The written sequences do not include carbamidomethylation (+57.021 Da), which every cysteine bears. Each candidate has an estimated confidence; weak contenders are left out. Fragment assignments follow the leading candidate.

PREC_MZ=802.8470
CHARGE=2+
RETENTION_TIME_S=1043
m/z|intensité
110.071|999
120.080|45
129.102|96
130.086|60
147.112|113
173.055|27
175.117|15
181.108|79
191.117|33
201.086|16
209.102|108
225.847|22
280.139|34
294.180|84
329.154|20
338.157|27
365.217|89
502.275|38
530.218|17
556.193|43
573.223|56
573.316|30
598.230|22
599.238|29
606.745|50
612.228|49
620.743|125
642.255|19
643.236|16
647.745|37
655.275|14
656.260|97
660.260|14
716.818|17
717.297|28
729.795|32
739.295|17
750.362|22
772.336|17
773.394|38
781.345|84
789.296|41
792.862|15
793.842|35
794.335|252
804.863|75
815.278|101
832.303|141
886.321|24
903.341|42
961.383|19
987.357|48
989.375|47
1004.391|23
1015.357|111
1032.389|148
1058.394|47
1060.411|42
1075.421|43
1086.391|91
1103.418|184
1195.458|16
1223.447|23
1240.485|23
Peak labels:
mz,ion
110.07,imm H
120.08,imm F
129.10,y1-H2O+
130.09,y1-NH3+
147.11,y1+
173.06,b1+
181.11,internal-AH-CO
201.09,internal-AE
209.10,internal-AH
280.14,internal-AHA
294.18,y2+
329.15,b2+
365.22,y3+
502.28,y4+
556.19,b4-NH3+
573.22,b4+
573.32,y5+
612.23,b11-NH3++
620.74,b11++
643.24,b5-NH3+
647.75,b12-NH3++
656.26,b12++
660.26,b5+
716.82,y13++
729.80,b13++
773.39,y7+
793.84,precursor-H2O++
794.34,precursor-NH3++
815.28,b7-NH3+
832.30,b7+
886.32,b8-NH3+
903.34,b8+
1004.39,a9+
1015.36,b9-NH3+
1032.39,b9+
1075.42,a10+
1086.39,b10-NH3+
1103.42,b10+
1223.45,b11-NH3+
1240.49,b11+
Call: [Carbamyl]-EREDSGDAEAHAFK
Confidence: 0.85
Mods: carbamylation on the N-terminus; Calculated mass: 1603.6863 Da; Error: -4.3 ppm; Bond coverage: 11 of 13; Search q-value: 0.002; Protein's organism: Homo sapiens; Measured neutral mass: 1603.679 Da; Order not fixed by the main ion series: E3-D4, G6-D7

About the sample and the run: Biological source: Homo sapiens. Structural study of the recombinant 13-subunit human PBAF chromatin remodeling complex bound to an in vitro acetylated nucleosome in the ADP-BeF3 state. Cross-linking mass spectrometry of the PBAF-nucleosome complex supported cryo-EM model building; the three runs are repeat injections of one cross-linked sample. Recorded for this sample: strain: Expi293F; material: purified recombinant PBAF complex bound to acetylated nucleosome; treatment: DSS cross-linking with ADP-BeF3. Proteins were cut into peptides with trypsin. The spectra come from Q Exactive, and fragmentation was by HCD.